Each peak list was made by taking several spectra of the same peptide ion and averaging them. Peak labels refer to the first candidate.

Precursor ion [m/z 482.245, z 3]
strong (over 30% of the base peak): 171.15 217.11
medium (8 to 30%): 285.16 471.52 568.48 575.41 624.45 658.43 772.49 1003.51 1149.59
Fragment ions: 171.15 (a2) | 575.41 (y9(2+)) | 658.43 (y5) | 772.49 (y6) | 1149.59 (y9)
Candidate peptides:
1. VVPFDDNINFHK, 90%
Mods: none; Theoretical neutral mass: 1443.7147 Da; Intensity explained: 57%; Cleavages seen: 3 of 11

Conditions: Organism: Zea mays. Fragmentation by HCD. Fragment m/z values are accurate only to about 0.5.